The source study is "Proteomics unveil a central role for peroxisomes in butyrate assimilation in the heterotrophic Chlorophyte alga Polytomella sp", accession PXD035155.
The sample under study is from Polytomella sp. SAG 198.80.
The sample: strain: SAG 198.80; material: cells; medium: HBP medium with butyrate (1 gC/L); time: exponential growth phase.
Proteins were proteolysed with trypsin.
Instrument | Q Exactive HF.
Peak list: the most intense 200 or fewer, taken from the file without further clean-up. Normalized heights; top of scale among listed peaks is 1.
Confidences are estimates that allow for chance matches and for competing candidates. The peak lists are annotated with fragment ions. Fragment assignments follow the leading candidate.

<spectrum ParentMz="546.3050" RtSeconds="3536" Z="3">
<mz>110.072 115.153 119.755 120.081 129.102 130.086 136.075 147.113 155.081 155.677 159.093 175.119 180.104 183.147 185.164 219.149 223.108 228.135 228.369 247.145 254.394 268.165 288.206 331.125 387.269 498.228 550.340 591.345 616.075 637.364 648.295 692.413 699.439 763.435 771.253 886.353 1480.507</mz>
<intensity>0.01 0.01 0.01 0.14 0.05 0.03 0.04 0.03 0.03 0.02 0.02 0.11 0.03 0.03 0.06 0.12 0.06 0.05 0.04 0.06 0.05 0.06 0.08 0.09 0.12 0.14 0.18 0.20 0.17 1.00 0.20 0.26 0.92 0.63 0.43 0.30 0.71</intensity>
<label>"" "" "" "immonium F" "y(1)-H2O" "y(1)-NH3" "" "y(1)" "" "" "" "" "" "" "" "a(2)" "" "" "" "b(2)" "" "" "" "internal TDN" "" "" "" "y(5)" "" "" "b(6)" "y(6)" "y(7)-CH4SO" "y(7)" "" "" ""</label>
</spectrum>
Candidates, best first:
1. VFATDNLIATLM(+15.99)AIK | 0.90
Modified residues: oxidation on M12; Formula: C74H125N17O22S; Theoretical neutral mass: 1635.8906 Da; Intensity explained: 42%; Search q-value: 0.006; Protein: Eukaryotic translation initiation factor 3 subunit 7 (PPAR00522_LOCUS16816, A0A7S0YMD9); Observed mass: 1635.893 Da